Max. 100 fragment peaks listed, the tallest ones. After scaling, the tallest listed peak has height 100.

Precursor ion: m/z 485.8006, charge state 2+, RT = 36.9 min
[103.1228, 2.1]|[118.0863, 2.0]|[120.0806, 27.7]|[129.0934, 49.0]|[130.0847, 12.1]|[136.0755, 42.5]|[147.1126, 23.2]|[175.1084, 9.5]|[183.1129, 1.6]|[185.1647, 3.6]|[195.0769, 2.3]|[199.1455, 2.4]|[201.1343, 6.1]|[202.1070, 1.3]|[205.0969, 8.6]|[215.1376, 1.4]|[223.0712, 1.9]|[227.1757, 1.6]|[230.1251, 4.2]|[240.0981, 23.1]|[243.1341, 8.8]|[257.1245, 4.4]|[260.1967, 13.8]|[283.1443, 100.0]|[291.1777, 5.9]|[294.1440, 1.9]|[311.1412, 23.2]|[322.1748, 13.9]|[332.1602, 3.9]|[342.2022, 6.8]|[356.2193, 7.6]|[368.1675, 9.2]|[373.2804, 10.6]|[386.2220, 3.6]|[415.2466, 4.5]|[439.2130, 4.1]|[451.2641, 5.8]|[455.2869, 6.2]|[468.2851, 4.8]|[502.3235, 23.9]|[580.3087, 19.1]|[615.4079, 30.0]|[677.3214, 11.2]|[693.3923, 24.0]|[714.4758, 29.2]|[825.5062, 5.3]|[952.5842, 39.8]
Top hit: QQVIELLK
How sure: high
Modifications: none
Elemental formula: C44H79N11O13
Theoretical neutral mass: 969.5859 Da
Intensity explained: 38%
Neutral mass: 969.587 Da
Order not fixed by the main ion series: none
Fragment assignments:
mz,ion
147.1126,y1+ +K
260.1967,y2+ +L
373.2804,y3+ +L
502.3235,y4+ +E
615.4079,y5+ +I
714.4758,y6+ +V
257.1245,b2+ +QQ
130.0847,y1-NH3+
825.5062,y7-NH3+
240.0981,b2-NH3+
451.2641,b4-H2O+
580.3087,b5-H2O+
693.3923,b6-H2O+
342.2022,internal VIE
356.2193,internal IEL
455.2869,internal VIEL

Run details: The proteins underwent trypsin digestion.